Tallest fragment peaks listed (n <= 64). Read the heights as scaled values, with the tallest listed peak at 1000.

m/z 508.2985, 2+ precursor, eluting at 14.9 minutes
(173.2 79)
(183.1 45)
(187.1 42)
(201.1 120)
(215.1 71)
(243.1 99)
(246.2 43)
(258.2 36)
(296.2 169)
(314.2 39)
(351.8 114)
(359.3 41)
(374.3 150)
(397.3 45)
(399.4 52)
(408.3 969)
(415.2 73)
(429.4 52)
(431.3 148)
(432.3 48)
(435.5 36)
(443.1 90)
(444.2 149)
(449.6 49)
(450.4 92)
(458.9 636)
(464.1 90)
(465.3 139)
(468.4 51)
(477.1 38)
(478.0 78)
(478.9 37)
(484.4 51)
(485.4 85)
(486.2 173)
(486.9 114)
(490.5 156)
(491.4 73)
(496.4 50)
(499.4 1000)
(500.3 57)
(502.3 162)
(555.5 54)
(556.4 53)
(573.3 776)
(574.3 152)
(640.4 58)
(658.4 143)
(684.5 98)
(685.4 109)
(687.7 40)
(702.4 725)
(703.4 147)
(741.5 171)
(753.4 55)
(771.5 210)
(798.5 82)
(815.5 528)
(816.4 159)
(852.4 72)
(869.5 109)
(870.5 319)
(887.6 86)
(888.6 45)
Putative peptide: VTIEAARQK
Chance of being right: 99%
Formula: C43H78N14O14
Mass error: +0.2 ppm
Cleavages seen: 8 of 8
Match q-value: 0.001
Precursor neutral mass: 1014.582 Da
Order not fixed by the main ion series: none
Identified fragments:
(173.2 79) <a_2>
(183.1 45) <b_2-H2O>
(187.1 42) <n/a>
(201.1 120) <b_2>
(215.1 71) <n/a>
(243.1 99) <n/a>
(246.2 43) <n/a>
(258.2 36) <y_2-NH3>
(296.2 169) <b_3-H2O>
(314.2 39) <b_3>
(351.8 114) <y_6++>
(359.3 41) <n/a>
(374.3 150) <n/a>
(397.3 45) <n/a>
(399.4 52) <n/a>
(408.3 969) <y_7++>
(415.2 73) <a_4>
(429.4 52) <n/a>
(431.3 148) <y_3>
(432.3 48) <y_3 iso1>
(435.5 36) <n/a>
(443.1 90) <n/a>
(444.2 149) <n/a>
(449.6 49) <n/a>
(450.4 92) <n/a>
(458.9 636) <y_8++>
(464.1 90) <n/a>
(465.3 139) <n/a>
(468.4 51) <n/a>
(477.1 38) <n/a>
(478.0 78) <n/a>
(478.9 37) <n/a>
(484.4 51) <n/a>
(485.4 85) <n/a>
(486.2 173) <a_5>
(486.9 114) <n/a>
(490.5 156) <n/a>
(491.4 73) <n/a>
(496.4 50) <n/a>
(499.4 1000) <precursor-H2O++>
(500.3 57) <n/a>
(502.3 162) <y_4>
(555.5 54) <n/a>
(556.4 53) <n/a>
(573.3 776) <y_5>
(574.3 152) <y_5 iso1>
(640.4 58) <n/a>
(658.4 143) <n/a>
(684.5 98) <n/a>
(685.4 109) <y_6-NH3>
(687.7 40) <n/a>
(702.4 725) <y_6>
(703.4 147) <y_6 iso1>
(741.5 171) <b_7>
(753.4 55) <n/a>
(771.5 210) <n/a>
(798.5 82) <n/a>
(815.5 528) <y_7>
(816.4 159) <y_7 iso1>
(852.4 72) <b_8-NH3>
(869.5 109) <b_8>
(870.5 319) <n/a>
(887.6 86) <n/a>
(888.6 45) <n/a>

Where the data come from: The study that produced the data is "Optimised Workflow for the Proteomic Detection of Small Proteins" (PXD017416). The origin of the sample is Bacillus subtilis subsp. subtilis str. 168. The sample: strain: 168 trp+; material: cells; extract: Lys-C digest; method: LTQ Orbitrap Elite, CID. Fragmentation method: CID. Fragment tolerance: 0.5 m/z.